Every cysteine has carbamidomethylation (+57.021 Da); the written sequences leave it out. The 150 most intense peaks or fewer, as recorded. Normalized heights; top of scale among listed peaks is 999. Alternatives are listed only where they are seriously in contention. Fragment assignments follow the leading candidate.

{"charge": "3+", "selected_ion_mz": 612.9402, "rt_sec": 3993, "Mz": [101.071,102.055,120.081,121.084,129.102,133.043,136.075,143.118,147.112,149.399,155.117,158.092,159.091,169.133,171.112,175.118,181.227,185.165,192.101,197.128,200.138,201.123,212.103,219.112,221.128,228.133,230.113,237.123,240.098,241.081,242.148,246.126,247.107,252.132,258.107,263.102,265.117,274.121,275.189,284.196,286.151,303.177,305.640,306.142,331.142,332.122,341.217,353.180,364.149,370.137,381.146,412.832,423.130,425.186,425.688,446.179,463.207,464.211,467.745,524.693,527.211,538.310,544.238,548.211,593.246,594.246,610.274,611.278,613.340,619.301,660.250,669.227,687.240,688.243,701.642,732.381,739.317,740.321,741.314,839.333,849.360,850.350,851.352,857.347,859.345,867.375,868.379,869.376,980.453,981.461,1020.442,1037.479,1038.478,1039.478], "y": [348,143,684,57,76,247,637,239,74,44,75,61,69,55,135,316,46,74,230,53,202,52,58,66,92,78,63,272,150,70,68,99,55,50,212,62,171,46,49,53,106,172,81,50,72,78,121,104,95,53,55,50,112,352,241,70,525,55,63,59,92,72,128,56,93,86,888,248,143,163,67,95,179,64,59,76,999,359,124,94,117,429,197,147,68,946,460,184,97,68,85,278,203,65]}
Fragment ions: 175.118 [y(1) +R], 303.177 [y(2) +Q], 463.207 [y(3) +C], 610.274 [y(4) +F], 305.640 [y(4)^2], 739.317 [y(5) +E], 867.375 [y(6) +Q], 980.453 [y(7) +I], 1037.479 [y(8) +G], 265.117 [b(2) +YT], 527.211 [b(4) +FD], 687.240 [b(5) +C], 857.347 [b(7) +IG], 158.092 [y(1)-NH3], 286.151 [y(2)-NH3], 446.179 [y(3)-NH3], 593.246 [y(4)-NH3], 849.360 [y(6)-H2O], 850.350 [y(6)-NH3], 425.186 [y(6)-H2O^2], 247.107 [b(2)-H2O], 669.227 [b(5)-H2O], 839.333 [b(7)-H2O], 237.123 [a(2)], 143.118 [IG-CO internal], 171.112 [IG internal], 230.113 [QE-CO internal], 240.098 [QE-H2O internal], 242.148 [IQ internal], 246.126 [CI-CO internal], 258.107 [QE internal], 263.102 [FD internal], 274.121 [CI internal], 284.196 [IGI internal], 331.142 [CIG internal], 364.149 [TFD internal], 423.130 [FDC internal], 101.071 [immonium Q], 102.055 [immonium E], 120.081 [immonium F], 133.043 [immonium C(cam)], 136.075 [immonium Y], 121.084 [immonium F iso1], 306.142 [y(4)^2 iso1], 425.688 [y(6)-H2O^2 iso1], 464.211 [y(3) iso1], 611.278 [y(4) iso1], 688.243 [b(5) iso1], 740.321 [y(5) iso1], 851.352 [y(6)-NH3 iso1], 868.379 [y(6) iso1], 869.376 [y(6) iso2], 981.461 [y(7) iso1], 1038.478 [y(8) iso1], 1039.478 [y(8) iso2]
Proposed sequence: YTFDCIGIQEFCQR (0.99)
Molecular formula: C80H117N21O25S2; Monoisotopic mass: 1835.7971 Da; Share of listed intensity explained: 79%; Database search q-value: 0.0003; Protein: Uncharacterized protein LOC116287357 (LOC116287357, A0A6P8H0D8); Residues: 273-286

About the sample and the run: The sample analysed here came from Actinia fragacea. Sample conditions: material: nematocysts; extract: SDT buffer protein extract, trypsin digest. Digestion was done with trypsin. Recorded on Q Exactive HF.